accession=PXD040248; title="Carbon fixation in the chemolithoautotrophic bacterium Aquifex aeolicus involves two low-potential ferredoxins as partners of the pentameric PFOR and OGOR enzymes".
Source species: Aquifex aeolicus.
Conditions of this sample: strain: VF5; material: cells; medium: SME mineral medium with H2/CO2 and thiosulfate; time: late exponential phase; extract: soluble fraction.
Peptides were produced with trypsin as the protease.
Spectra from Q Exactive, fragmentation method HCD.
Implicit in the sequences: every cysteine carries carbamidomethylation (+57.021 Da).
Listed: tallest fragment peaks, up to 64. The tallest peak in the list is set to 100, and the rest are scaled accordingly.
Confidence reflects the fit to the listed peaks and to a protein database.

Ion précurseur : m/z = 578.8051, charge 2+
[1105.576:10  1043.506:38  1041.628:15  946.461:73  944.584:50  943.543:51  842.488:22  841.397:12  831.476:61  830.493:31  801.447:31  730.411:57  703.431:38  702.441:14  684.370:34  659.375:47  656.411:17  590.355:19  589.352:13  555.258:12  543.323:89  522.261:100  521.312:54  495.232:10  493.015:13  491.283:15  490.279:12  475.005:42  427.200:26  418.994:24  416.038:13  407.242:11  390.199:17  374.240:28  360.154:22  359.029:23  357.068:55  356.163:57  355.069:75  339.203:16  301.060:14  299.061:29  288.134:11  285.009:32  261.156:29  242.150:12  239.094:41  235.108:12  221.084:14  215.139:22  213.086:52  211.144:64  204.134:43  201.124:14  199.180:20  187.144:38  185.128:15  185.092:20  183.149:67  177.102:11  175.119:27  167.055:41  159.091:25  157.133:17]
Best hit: LPDFYFGIGK (0.99)
Modified residues: none; Chemical formula: C58H81N11O14; Error: -0.7 ppm; Backbone bonds with an ion: 6 of 9; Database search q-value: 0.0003; Organism: Aquifex aeolicus; Measured neutral mass: 1155.596 Da
Ion assignments:
a2 183.149
y2 204.134
b2 211.144
y5^2 261.156
internal PDF 360.154
y4 374.240
y5 521.312
y9^2 522.261
y6 684.370
y8 946.461
y9 1043.506